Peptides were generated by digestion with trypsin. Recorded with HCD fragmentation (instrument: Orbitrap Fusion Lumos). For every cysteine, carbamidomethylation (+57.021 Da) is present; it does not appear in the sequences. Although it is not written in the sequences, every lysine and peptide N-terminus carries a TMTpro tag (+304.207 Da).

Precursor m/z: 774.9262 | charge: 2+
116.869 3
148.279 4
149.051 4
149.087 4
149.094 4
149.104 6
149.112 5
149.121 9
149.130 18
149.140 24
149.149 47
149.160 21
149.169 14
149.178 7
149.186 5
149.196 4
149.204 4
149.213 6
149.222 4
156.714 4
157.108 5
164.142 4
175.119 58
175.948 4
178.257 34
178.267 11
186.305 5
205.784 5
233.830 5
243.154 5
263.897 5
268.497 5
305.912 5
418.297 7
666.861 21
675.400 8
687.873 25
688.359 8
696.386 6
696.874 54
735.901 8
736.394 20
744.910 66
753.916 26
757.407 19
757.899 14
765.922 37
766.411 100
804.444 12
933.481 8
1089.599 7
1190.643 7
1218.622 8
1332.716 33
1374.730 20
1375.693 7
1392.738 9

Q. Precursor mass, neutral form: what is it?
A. (m/z − 1.00728) × 2 = 1547.838 Da.

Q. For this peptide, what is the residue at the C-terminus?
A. It is arginine (R).

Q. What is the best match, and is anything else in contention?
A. LQEEERERR (prob. 99%)

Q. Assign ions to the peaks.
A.
157.108  y1-H2O
175.119  y1
418.297  b1
675.400  b3
687.873  b8^2
765.922  p-H2O^2
766.411  p-NH3^2
804.444  b4
933.481  b5
1089.599  b6
1218.622  b7
1374.730  b8

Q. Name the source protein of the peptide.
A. Small ribosomal subunit protein eS17 (Rps17, P63276), residues 73 to 81.

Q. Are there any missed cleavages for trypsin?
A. Yes, 2; the enzyme did not cut after R6 and R8.

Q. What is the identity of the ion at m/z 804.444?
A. The ion observed at m/z 804.444 is b4. It represents the first 4 residues (LQEE), charge 1+.

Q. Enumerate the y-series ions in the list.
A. y1.